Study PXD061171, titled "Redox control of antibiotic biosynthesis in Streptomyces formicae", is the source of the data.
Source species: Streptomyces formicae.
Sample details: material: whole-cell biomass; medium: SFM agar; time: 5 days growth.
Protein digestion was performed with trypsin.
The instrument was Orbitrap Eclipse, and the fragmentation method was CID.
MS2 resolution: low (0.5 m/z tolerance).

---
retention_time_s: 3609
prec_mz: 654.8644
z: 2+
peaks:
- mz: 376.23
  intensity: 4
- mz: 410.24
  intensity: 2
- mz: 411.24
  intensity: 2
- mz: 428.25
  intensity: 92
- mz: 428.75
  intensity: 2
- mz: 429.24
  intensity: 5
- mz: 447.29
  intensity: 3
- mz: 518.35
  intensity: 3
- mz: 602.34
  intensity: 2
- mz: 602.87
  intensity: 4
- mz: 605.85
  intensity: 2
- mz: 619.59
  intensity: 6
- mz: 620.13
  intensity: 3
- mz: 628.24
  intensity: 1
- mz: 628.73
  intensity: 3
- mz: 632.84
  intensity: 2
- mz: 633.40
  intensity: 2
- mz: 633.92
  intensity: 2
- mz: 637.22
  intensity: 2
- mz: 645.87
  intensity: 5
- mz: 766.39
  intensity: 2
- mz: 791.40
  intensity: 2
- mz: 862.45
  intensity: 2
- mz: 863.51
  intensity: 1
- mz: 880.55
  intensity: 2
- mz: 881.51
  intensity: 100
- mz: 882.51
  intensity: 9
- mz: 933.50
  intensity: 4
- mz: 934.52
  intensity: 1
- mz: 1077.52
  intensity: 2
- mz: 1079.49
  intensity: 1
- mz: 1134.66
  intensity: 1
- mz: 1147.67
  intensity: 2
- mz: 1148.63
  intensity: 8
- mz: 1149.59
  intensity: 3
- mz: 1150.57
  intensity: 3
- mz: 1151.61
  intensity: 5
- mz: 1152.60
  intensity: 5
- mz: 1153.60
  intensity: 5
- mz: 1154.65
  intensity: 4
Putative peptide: (tmtpro)-AAATFDPVGR
How sure: 0.99
Mods: a TMTpro tag on the N-terminus | Molecular formula: C52[13C]7H94N14[15N]2O17 | Calculated monoisotopic mass: 1307.7158 Da | Error: -1.2 ppm | Matched intensity: 75% | Cleavages seen: 5 of 9 | Protein's organism: Streptomyces formicae | Stretches of unproven order: T4-D6, P7-G9
Fragment matches:
ion	m/z
y4	428.25
y7 +TFD	791.40
y8 +A	862.45
y9 +A	933.50
b1 +(tmtpro)-A	376.23
b2 +A	447.29
b3 +A	518.35
b6 +TFD	881.51
b9 +PVG	1134.66
y4-18	410.24
y4-17	411.24
precursor-18^2	645.87
b6+i	882.51
y9+i	934.52